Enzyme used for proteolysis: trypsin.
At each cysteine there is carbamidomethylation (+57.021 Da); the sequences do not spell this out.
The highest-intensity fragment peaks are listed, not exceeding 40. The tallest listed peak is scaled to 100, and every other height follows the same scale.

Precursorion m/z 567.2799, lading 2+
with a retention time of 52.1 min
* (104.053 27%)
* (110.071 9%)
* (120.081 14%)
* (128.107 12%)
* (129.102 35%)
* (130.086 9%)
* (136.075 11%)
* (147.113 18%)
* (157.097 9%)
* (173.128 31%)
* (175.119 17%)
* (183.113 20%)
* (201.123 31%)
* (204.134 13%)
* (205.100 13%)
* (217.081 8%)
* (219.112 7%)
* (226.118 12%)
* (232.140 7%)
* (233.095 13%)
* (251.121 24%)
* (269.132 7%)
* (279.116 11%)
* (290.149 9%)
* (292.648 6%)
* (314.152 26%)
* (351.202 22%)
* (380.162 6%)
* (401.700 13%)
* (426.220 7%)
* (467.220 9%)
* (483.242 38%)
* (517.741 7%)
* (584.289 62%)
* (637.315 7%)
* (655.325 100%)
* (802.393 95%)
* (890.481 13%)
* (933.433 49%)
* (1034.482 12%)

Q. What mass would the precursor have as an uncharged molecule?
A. 1132.545 Da, which is the difference m/z − 1.00728 multiplied by 2.

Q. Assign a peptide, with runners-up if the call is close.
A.
  VTMFATGGHGR 99%

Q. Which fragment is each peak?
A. 655.325 y7; 802.393 y8; 584.289 y6; 933.433 y9; 483.242 y5; 173.128 a2; 201.123 b2; 104.053 imm. M; 314.152 b3-18; 251.121 internal-MF-28; 183.113 b2-18; 175.119 y1; 120.081 imm. F; 401.700 y8^2; 205.100 internal-TM-28; 233.095 internal-TM; 1034.482 y10; 279.116 internal-MF; 110.071 imm. H; 467.220 y9^2; 426.220 y4; 232.140 y2; 219.112 internal-FA; 637.315 y7-18; 517.741 y10^2; 292.648 y6^2; 380.162 internal-TMF

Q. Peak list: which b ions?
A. b2.

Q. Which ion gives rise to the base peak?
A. The identity of the m/z 655.325 peak is y7: the last 7 residues (ATGGHGR), charge 1+.

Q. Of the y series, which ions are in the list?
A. y1, y2, y4, y5, y6, y7, y8, y9 and y10.